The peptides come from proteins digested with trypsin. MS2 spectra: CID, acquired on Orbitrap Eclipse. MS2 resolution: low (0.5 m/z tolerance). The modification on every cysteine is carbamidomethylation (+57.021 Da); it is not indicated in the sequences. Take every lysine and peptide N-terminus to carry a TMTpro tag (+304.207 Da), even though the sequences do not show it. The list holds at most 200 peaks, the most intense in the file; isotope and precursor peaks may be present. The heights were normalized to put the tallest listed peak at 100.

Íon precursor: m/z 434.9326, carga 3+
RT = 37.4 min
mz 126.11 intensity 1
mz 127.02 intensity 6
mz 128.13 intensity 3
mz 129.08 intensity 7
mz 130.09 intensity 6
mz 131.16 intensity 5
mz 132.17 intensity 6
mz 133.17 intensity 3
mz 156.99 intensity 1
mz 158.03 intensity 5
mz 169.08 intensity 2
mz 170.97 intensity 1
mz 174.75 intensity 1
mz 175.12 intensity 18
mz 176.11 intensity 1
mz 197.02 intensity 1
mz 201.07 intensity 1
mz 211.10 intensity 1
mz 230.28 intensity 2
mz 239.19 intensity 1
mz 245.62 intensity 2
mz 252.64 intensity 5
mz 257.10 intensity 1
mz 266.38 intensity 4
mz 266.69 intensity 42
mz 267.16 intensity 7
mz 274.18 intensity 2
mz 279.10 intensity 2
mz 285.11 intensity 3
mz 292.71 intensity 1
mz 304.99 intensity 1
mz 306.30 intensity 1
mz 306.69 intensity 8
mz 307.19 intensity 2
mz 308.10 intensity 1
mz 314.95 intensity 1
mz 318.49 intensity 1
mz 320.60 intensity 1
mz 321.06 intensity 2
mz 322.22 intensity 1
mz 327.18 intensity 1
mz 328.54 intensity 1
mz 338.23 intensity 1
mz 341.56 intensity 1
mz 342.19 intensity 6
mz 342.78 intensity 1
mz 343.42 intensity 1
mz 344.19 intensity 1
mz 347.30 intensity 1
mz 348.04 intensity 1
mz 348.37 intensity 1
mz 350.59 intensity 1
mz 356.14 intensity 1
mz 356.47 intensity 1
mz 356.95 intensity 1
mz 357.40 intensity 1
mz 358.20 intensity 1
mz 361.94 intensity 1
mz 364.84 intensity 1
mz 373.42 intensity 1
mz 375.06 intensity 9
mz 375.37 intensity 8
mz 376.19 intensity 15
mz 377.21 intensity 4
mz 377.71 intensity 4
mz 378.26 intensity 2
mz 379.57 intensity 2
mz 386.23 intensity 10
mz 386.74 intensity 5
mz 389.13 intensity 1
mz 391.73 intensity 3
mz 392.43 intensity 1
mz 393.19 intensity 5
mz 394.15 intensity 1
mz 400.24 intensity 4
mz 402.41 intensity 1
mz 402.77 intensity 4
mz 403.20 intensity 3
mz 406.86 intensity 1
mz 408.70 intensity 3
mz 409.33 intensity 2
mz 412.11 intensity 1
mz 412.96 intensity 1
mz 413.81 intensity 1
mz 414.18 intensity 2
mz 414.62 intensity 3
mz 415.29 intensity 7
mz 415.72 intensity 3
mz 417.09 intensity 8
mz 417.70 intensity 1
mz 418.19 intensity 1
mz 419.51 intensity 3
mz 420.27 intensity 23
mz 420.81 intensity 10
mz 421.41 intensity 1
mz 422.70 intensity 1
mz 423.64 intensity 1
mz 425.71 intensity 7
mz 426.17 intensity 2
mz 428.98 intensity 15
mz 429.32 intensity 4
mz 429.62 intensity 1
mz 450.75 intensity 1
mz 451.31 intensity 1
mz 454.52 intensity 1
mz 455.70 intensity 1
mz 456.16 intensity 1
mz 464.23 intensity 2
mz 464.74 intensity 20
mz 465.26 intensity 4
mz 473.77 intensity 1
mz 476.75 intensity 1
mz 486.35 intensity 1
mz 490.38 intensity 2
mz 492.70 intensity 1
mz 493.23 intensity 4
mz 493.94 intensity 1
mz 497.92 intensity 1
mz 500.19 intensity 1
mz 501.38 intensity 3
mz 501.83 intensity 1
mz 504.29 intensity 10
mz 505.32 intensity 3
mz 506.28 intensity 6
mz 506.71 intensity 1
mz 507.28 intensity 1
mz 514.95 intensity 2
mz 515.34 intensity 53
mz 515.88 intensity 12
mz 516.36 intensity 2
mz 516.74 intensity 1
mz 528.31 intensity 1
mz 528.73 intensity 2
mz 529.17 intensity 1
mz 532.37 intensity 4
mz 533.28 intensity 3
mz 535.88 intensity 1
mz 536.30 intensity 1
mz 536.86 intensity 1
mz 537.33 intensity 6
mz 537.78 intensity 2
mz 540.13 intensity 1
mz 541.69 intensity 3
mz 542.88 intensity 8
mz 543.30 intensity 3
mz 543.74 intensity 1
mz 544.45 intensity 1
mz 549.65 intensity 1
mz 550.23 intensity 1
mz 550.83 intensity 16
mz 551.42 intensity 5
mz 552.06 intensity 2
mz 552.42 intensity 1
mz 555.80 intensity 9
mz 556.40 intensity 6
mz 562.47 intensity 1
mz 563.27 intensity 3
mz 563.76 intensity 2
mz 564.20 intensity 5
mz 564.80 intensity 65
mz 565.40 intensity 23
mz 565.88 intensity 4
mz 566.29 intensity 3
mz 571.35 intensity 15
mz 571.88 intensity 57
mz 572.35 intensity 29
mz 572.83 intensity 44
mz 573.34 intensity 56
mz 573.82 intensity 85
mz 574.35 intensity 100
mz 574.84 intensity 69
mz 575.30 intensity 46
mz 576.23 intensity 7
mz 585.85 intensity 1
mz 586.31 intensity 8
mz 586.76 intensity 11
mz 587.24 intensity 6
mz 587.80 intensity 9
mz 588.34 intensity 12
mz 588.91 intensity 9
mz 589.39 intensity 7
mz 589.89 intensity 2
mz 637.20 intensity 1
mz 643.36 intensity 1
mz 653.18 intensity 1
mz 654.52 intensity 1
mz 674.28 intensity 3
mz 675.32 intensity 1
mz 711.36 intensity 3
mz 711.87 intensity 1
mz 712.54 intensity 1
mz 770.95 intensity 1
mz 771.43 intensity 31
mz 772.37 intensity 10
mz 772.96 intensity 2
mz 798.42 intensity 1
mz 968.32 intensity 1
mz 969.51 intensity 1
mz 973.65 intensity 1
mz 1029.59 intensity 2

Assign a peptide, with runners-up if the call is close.
ARPVAETVR - confident

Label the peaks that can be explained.
175.12 → y1+
252.64 → y4++
266.69 → b2++
375.37 → y3+
376.19 → b1+
386.23 → y7++
400.24 → b5++
428.98 → precursor-H2O+++
464.74 → b6++ or y8++
504.29 → y4+
505.32 → y4+ iso1
515.34 → b7++
532.37 → b2+
555.80 → b8-H2O++
564.80 → b8++
674.28 → y6+
675.32 → y6+ iso1
771.43 → y7+
772.37 → y7+ iso1
1029.59 → b7+

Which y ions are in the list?
y1, y3, y4, y6 and y7.

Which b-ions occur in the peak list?
b1, b2, b5, b7 and b8.